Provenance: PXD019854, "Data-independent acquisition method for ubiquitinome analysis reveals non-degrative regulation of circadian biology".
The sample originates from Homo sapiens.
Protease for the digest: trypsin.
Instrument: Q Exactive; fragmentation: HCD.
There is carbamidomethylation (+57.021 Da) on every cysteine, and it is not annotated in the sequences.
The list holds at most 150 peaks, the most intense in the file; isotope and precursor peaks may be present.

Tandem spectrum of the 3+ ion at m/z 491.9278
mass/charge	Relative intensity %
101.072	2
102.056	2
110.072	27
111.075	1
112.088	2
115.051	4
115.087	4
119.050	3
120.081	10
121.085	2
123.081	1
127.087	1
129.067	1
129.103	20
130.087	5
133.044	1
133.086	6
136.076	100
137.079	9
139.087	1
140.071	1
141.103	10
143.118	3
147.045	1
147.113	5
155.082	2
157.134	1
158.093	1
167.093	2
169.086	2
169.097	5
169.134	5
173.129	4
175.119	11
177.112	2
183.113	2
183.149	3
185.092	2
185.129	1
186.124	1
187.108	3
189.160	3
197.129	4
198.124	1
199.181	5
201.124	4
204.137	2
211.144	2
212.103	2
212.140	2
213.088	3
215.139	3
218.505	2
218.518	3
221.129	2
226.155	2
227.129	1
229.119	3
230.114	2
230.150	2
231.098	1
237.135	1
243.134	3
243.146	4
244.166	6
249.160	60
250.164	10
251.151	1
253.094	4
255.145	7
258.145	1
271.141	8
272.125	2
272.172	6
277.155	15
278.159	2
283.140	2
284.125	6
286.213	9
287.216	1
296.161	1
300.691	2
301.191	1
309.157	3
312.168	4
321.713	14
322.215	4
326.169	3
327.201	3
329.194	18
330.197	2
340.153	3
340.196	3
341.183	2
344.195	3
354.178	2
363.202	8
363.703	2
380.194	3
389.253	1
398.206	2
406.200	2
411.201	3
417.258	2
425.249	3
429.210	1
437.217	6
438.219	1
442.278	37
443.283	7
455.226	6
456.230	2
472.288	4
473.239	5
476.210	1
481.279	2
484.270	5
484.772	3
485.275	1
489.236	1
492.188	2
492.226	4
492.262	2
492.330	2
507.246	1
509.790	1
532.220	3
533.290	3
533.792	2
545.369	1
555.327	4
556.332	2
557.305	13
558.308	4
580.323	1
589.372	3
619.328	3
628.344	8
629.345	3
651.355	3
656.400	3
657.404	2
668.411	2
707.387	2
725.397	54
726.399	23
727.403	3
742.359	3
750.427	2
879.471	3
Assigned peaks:
| m/z | ion |
|---|---|
| 102.056 | immonium E |
| 112.088 | immonium R-NH3 |
| 127.087 | internal-GP-CO |
| 136.076 | immonium Y |
| 137.079 | immonium Y 13C |
| 141.103 | internal-PA-CO |
| 155.082 | internal-GP |
| 158.093 | y1-NH3 |
| 169.097 | internal-PA |
| 175.119 | y1 |
| 201.124 | internal-DL-CO |
| 213.088 | internal-ET-H2O |
| 215.139 | internal-LE-CO |
| 229.119 | internal-DL |
| 231.098 | internal-ET |
| 243.134 | internal-LE |
| 249.160 | a2 |
| 250.164 | a2 13C |
| 255.145 | y2-NH3 |
| 272.172 | y2 |
| 277.155 | b2 |
| 278.159 | b2 13C |
| 284.125 | internal-PAD |
| 312.168 | y3-NH3 |
| 329.194 | y3 |
| 330.197 | y3 13C |
| 340.196 | internal-K[GG]P |
| 344.195 | internal-TK[GG] |
| 363.202 | y7(2+) |
| 363.703 | y7(2+) 13C |
| 406.200 | b3 |
| 425.249 | y4-NH3 |
| 442.278 | y4 |
| 443.283 | y4 13C |
| 455.226 | internal-ETK[GG]-H2O |
| 456.230 | internal-ETK[GG]-H2O 13C |
| 473.239 | internal-ETK[GG] |
| 484.270 | y8(2+) |
| 484.772 | y8(2+) 13C |
| 485.275 | y8(2+) 13C2 |
| 489.236 | b4-H2O |
| 507.246 | b4 |
| 557.305 | y5 |
| 558.308 | y5 13C |
| 628.344 | y6 |
| 629.345 | y6 13C |
| 707.387 | y7-H2O |
| 725.397 | y7 |
| 726.399 | y7 13C |
| 727.403 | y7 13C2 |
Assignment: YLETK[GG]PADLGPR, firm
Chemical formula: C65H104N18O21
Matched intensity: 60%
Backbone bonds with an ion: 10 of 11
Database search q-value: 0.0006
From protein: tRNA-dihydrouridine(47) synthase [NAD(P)(+)]-like (DUS3L, Q96G46)
Measured neutral mass: 1472.762 Da
Order not fixed by the main ion series: Y1-L2